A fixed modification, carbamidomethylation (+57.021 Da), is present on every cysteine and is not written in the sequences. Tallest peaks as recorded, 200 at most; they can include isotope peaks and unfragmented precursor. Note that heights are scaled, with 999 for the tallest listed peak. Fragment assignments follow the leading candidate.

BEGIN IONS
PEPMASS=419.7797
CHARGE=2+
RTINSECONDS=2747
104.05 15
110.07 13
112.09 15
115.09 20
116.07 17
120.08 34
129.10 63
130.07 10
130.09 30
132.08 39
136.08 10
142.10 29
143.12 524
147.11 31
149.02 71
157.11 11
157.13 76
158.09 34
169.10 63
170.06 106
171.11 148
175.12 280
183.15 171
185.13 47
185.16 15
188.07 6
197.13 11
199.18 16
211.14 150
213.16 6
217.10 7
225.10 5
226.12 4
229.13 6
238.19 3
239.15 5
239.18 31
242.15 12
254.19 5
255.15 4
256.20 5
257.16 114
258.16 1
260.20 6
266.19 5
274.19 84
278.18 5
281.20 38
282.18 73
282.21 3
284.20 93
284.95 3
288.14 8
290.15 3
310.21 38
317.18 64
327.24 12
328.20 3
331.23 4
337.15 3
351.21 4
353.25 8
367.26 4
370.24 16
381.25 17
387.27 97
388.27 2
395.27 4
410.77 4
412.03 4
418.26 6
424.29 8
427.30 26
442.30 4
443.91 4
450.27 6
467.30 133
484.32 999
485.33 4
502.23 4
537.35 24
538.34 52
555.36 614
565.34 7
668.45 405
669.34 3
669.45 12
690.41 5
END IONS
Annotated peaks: 112.09: immonium R-NH3; 143.12: a2; 157.11: y1-H2O; 157.13: int. IA-CO; 158.09: y1-NH3; 169.10: int. AP; 171.11: b2; 175.12: y1; 183.15: int. PI-CO; 185.13: int. IA; 185.16: int. IV-CO; 211.14: int. PI; 213.16: int. IV; 256.20: a3; 257.16: y2-NH3; 258.16: y2-NH3 isotope; 266.19: b3-H2O; 274.19: y2; 278.18: y5++; 282.18: int. IAP; 284.20: b3; 310.21: int. PIV; 370.24: y3-NH3; 381.25: int. APIV; 387.27: y3; 388.27: y3 isotope; 395.27: int. LIAP; 410.77: precursor-H2O++; 467.30: y4-NH3; 484.32: y4; 485.33: y4 isotope; 538.34: y5-NH3; 555.36: y5; 668.45: y6; 669.45: y6 isotope
ID: GLIAPIVR - almost certain
Calculated monoisotopic mass: 837.5436 Da
Share of listed intensity explained: 83%
Backbone bonds with an ion: 6 of 7
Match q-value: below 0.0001
Source protein: F420-0--gamma-glutamyl ligase (FUT82_04200, A0A0B7GWU1)
Measured neutral mass: 837.545 Da

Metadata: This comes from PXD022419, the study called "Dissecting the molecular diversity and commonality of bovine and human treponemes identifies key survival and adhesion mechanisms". The sample: material: cell pellet. Digestion protease: trypsin. Acquisition was done on Q Exactive.